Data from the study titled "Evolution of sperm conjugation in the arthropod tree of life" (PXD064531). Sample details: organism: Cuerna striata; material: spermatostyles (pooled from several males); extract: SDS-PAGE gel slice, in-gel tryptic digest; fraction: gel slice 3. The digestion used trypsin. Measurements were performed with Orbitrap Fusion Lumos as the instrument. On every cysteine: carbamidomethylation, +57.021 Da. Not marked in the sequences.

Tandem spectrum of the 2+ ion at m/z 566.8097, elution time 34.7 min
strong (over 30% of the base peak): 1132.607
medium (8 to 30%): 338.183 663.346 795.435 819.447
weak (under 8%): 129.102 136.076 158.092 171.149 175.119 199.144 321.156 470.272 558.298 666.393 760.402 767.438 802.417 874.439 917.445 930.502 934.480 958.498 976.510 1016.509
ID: VVDRPVEYR
Estimated confidence: 99%
Mods: none
Chemical formula: C50H81N15O15
Calculated mass: 1131.6037 Da
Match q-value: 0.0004
Peptide ends: one end was not made by the enzyme
Residues whose order the peaks leave open: P5-V6
Identified fragments: immonium Y 136.076 | y1-NH3 158.092 | a2 171.149 | y1 175.119 | b2 199.144 | y2-NH3 321.156 | y2 338.183 | b4 470.272 | p-NH3^2 558.298 | y5 663.346 | b6 666.393 | a7 767.438 | b7 795.435 | y6-NH3 802.417 | y6 819.447 | y7-NH3 917.445 | a8 930.502 | y7 934.480 | b8 958.498 | y8-NH3 1016.509 | p 1132.607